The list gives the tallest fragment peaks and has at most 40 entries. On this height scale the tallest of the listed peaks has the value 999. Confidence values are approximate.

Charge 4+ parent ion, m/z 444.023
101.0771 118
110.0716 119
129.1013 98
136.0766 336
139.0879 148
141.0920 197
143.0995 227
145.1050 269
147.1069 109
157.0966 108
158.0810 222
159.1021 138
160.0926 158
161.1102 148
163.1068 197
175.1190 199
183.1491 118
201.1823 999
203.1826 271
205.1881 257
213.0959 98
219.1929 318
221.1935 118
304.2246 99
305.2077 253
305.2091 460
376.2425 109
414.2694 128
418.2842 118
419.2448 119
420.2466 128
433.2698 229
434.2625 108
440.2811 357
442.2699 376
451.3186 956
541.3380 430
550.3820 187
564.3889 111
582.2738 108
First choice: (itraq8)-HVPLSGSQIVK(itraq8)
Estimated confidence: 0.90
Lower-ranked matches: none
Modifications: an iTRAQ 8-plex tag on the N-terminus and an iTRAQ 8-plex tag on K11; Chemical formula: C66[13C]14H137N21[15N]2O21; Calculated mass: 1772.0770 Da; Backbone bonds with an ion: 5 of 10; Source protein: DNA-directed RNA polymerase I subunit RPA34 (POLR1G, O15446); Location: 60-70
Ions assigned: 451.3186 is y(1), 305.2091 is whole tag, 541.3380 is b(2), 442.2699 is b(1), 550.3820 is y(2), 414.2694 is a(1), 110.0716 is imm. H, 376.2425 is b(4)++

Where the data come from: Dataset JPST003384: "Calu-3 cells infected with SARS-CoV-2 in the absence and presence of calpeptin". The sample derives from Homo sapiens. Sample conditions: strain: Calu-3; material: cells. The proteins were cleaved with trypsin. Spectra were acquired on TripleTOF 5600.